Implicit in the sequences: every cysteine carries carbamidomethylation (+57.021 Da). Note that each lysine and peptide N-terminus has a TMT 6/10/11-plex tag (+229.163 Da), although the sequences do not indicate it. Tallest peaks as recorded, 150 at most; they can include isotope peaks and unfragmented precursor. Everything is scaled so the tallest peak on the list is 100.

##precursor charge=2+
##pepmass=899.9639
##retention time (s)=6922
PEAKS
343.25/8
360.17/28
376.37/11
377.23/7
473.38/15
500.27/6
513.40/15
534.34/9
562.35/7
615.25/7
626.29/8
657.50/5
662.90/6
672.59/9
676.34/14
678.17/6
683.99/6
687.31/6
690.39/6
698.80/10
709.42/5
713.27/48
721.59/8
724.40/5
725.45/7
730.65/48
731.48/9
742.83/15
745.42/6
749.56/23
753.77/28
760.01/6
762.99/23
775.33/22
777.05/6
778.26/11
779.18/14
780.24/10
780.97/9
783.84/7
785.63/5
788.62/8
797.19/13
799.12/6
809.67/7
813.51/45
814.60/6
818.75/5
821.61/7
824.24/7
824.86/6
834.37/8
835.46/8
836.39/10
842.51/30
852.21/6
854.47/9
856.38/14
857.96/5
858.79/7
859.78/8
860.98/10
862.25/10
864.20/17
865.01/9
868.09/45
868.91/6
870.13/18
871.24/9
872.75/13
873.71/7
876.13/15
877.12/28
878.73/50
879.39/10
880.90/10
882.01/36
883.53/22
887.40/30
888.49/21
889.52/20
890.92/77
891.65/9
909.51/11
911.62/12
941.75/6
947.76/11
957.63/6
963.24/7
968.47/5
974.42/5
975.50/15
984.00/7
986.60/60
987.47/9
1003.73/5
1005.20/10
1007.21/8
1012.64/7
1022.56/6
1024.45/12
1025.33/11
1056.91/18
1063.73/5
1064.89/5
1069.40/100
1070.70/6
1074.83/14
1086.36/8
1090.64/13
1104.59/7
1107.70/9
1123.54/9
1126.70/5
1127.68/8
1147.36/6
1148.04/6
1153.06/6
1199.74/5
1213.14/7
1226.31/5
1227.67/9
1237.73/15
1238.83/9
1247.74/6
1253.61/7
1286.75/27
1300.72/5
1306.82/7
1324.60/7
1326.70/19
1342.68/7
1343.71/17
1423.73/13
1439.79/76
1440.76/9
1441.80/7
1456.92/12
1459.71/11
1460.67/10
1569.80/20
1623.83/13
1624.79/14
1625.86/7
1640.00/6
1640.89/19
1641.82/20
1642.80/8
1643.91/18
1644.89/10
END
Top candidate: PGEYVLSVYSDGQR
Confidence: near certain
Modifications: only the fixed ones | Calculated monoisotopic mass: 1797.9100 Da | Explained intensity: 18% | Bonds covered: 8 of 13 | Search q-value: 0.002 | Protein: Tyrosine-protein kinase Fer (FER, P16591) | Residues: 489-502
Peak annotations: y3 360.17, y6 725.45, y7 824.24, y9 1024.45, y10 1123.54, y11 1286.75, b3 513.40, b4 676.34, b5 775.33, b7 975.50, b9 1237.73, b10 1324.60, b11 1439.79, y3-17 343.25, b7-18 957.63, b10-18 1306.82, precursor-18(2+) 890.92, b9 iso1 1238.83, b11 iso1 1440.76

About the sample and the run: Organism of origin: Homo sapiens. The study develops small-molecule molecular glues that reprogram the CRL4-CRBN E3 ligase to degrade the Treg transcription factor Helios. Global proteomics in Jurkat cells treated with DMSO (triplicate) or 1 µM of compound ALV1 or ALV2 for 4 hours assesses degradation selectivity, with all conditions multiplexed in one TMT 11-plex pool analysed as 24 fractions. The sample: run type: fraction series; strain: Jurkat; material: cells; health: T-cell acute lymphoblastic leukemia cell line; time: 4 hours; tmt channels: vehicle (DMSO) x3, ALV1 1 µM, ALV2 1 µM; fraction: 12. Digestion was done with trypsin. Note that the data were acquired on Orbitrap Fusion Lumos with CID fragmentation. Expect fragment mass errors of up to 0.5 m/z.